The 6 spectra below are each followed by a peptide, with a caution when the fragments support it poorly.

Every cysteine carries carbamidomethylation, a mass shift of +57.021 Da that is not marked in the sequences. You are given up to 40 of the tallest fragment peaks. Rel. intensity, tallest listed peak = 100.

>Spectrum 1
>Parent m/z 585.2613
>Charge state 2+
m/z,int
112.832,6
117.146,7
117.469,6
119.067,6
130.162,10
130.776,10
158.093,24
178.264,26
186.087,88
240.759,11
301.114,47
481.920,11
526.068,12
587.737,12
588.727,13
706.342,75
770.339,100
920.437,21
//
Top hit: NADVPYDTM(ox)K 90%
Mods: oxidation on M9; Taxon: Drosophila melanogaster; Precursor neutral mass: 1168.508 Da; Order not shown by the fragments: N1-A2, P5-K10
What each peak is: y6 (770.339); b2 (186.087); y6-CH4SO (706.342); b3 (301.114); a2 (158.093); y8-CH4SO (920.437)

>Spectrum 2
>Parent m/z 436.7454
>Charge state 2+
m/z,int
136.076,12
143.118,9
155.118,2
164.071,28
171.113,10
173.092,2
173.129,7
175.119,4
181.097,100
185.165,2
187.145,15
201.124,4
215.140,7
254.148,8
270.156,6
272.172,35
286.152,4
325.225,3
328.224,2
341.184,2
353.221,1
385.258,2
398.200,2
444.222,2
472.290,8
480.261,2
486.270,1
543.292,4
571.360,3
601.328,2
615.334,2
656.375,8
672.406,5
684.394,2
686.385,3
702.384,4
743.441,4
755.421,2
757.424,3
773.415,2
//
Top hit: IGETVTPR 85%
Mods: none; Taxon: Drosophila melanogaster; Precursor neutral mass: 871.476 Da; Order not shown by the fragments: I1-G2, E3-T4, V5-T6
What each peak is: y2 (272.172); b2 (171.113); a2 (143.118); y4 (472.290); y6 (702.384); y1 (175.119); b6 (601.328)

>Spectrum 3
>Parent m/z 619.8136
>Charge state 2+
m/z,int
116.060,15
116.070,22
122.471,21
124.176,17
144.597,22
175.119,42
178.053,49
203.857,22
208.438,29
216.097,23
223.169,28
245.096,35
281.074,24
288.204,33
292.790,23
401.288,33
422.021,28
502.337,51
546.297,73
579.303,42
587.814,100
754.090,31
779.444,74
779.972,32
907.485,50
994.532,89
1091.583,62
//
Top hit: M(ox)PSQNYTILR 99%
Mods: oxidation on M1; Taxon: Drosophila melanogaster; Precursor neutral mass: 1237.613 Da; Order not shown by the fragments: S3-Q4, N5-Y6
What each peak is: prec-CH4SO²⁺ (587.814); y8 (994.532); y6 (779.444); y9²⁺ (546.297); y9 (1091.583); y4 (502.337); y1 (175.119); b2 (245.096); y2 (288.204); y3 (401.288); int SQ (216.097)

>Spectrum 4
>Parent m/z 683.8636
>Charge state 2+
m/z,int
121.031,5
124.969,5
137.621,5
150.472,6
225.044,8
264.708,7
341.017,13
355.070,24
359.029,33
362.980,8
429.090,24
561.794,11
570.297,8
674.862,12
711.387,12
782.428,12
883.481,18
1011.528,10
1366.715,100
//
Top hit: AGVQQTAHTIQGR 90%
Mods: none; Taxon: Drosophila melanogaster; Precursor neutral mass: 1365.713 Da; Order not shown by the fragments: A1-V3, Q5-T6, H8-R13
What each peak is: prec (1366.715); y6 (711.387); prec-H2O²⁺ (674.862); y7 (782.428); y9 (1011.528); y10²⁺ (570.297)

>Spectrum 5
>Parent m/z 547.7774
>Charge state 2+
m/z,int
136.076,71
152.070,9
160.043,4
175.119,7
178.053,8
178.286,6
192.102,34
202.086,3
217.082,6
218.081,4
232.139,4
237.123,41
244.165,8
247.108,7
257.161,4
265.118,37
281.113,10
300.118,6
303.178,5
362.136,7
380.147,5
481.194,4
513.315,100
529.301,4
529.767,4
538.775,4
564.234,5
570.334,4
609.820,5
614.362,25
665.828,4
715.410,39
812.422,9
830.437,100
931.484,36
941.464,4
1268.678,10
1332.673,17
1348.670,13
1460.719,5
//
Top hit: YTDTTPIAGR 99%
Mods: none; Precursor neutral mass: 1093.540 Da; Order not shown by the fragments: P6-I7
What each peak is: y8 (830.437); y5 (513.315); imm Y (136.076); a2 (237.123); y7 (715.410); b2 (265.118); y9 (931.484); y6 (614.362); y8-H2O (812.422); b2-H2O (247.108); y1 (175.119); b3-H2O (362.136); int TD (217.082); b5-H2O (564.234); b3 (380.147); y3 (303.178); y5²⁺ (257.161); y2 (232.139); b4 (481.194); prec-H2O²⁺ (538.775)

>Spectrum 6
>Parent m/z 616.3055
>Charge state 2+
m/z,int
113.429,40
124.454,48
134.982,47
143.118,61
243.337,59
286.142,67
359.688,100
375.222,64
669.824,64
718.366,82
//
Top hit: AVDEVLDDIDK 80%
Precursor neutral mass: 1230.596 Da
What each peak is: y6²⁺ (359.688); y6 (718.366); b3 (286.142); y3 (375.222); a2 (143.118)

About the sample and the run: The sample under study is from Drosophila melanogaster. enzyme=trypsin. Spectra from Orbitrap Fusion Lumos. Fragment m/z values are singly charged equivalents where a charge could be assigned, and as recorded otherwise.